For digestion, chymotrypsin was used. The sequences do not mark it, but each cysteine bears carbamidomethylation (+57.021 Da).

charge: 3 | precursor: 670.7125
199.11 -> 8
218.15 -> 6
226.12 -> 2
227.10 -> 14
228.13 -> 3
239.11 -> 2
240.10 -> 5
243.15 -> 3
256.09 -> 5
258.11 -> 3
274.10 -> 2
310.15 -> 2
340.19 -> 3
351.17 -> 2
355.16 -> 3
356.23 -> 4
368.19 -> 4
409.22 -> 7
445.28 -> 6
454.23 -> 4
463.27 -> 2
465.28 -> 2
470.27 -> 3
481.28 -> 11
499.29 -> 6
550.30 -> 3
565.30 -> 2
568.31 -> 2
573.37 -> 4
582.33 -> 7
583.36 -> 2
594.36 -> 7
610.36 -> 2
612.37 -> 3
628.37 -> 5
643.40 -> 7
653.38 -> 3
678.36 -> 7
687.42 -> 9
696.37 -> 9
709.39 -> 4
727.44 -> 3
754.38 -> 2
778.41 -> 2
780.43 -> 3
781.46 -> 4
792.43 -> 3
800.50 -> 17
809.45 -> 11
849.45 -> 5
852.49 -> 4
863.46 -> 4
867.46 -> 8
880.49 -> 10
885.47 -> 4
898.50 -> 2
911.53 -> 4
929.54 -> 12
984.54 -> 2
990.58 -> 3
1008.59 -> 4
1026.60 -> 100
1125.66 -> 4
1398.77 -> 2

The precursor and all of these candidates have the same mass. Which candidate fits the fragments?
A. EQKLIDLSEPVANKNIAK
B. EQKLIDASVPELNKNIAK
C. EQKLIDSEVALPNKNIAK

Pick B, EQKLIDASVPELNKNIAK.

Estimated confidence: confident, 99%
Annotation:
ion	m/z
y2	218.15
y4	445.28
y5	573.37
y6	687.42
y7	800.50
y8	929.54
y8^2	465.28
y9	1026.60
y10	1125.66
y13	1398.77
b2	258.11
b4	499.29
b5	612.37
b8	885.47
b9	984.54
y8-H2O	911.53
y9-H2O	1008.59
b2-H2O	240.10
b3-H2O	368.19
b4-H2O	481.28
b5-H2O	594.36
b6-H2O	709.39
b7-H2O	780.43
b8-H2O	867.46
internal-PE-CO	199.11
internal-PE	227.10
internal-LN	228.13
internal-NK	243.15
internal-DAS-H2O	256.09
internal-DAS	274.10
internal-PEL	340.19
internal-LNK	356.23
internal-PELN	454.23
internal-LNKN	470.27
internal-PELNK	582.33
internal-PELNKN	696.37